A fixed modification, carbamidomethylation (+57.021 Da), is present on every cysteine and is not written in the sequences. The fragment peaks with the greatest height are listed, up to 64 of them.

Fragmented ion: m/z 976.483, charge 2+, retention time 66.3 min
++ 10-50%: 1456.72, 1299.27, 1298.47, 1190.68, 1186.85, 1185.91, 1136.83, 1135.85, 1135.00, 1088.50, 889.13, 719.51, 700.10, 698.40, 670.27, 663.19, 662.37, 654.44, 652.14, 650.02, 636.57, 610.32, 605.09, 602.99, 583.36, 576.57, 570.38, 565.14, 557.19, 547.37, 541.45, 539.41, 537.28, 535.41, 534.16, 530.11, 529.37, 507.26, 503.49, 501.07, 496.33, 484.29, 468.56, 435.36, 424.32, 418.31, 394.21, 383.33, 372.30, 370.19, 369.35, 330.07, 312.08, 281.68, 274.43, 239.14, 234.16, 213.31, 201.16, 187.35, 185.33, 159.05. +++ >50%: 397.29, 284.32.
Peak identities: 418.31 -> y3+ | 547.37 -> y4+ | 662.37 -> y5+ | 719.51 -> y6+ | 1298.47 -> y11+ | 650.02 -> y11++ | 1456.72 -> y13+ | 185.33 -> b2+ | 284.32 -> b3+ | 397.29 -> b4+ | 496.33 -> b5+ | 583.36 -> b6+ | 654.44 -> b7+ | 529.37 -> y4-H2O+ | 636.57 -> b7-H2O+ | 369.35 -> a4+ | 468.56 -> a5+
Top hit: ALVLVSAYTSDLGDENER
Est. probability: 60%
Alternative assignments: AIVLVSAYTSDLGDENER (prob. 35%)
These differ only by I and L, which have the same mass.

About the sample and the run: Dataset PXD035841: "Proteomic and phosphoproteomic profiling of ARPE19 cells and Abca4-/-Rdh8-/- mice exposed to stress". The study covers Homo sapiens and Mus musculus. Sample details: genotype: Abca4-/-Rdh8-/- double knockout; material: retina. The sample was digested using trypsin. The peptide ions were fragmented by HCD; the mass spectrometer was Orbitrap Fusion Lumos. Fragment m/z values are accurate only to about 0.5.